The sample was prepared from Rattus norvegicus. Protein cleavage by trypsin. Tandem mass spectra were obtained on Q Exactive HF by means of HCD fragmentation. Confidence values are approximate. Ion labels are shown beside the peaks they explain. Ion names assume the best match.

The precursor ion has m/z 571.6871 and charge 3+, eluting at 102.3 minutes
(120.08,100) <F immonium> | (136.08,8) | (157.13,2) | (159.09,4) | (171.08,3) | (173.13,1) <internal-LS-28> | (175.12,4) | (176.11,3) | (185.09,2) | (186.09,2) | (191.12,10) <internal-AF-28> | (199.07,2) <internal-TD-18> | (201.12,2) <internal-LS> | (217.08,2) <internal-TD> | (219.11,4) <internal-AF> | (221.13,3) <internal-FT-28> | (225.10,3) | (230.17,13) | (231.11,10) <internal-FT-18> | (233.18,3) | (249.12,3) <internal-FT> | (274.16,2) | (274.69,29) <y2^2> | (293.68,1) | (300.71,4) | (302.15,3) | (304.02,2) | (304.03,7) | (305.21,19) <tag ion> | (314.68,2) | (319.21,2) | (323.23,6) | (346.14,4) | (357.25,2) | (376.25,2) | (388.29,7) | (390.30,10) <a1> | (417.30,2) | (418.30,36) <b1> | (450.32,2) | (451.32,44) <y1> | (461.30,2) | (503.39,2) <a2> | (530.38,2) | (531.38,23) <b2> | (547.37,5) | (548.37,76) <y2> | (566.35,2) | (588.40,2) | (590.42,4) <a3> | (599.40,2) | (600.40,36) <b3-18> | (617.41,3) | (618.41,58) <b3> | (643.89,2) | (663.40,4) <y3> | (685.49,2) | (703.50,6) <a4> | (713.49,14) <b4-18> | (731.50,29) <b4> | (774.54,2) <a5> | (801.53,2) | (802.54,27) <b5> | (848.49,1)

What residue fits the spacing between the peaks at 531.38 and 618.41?
The observed gap, 87.03, agrees with the residue mass of serine (S), 87.03.

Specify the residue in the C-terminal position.
Lysine, i.e. K.

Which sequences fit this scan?
[TMTpro]-LLSLAFTDPK[TMTpro] (confidence 99%)

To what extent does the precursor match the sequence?
Calc. m/z 571.6863, error +1.5 ppm.

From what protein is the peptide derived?
Flavin-containing monooxygenase 5 (Fmo5, Q8K4C0), residues 449 to 458.

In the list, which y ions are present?
y1, y2 and y3.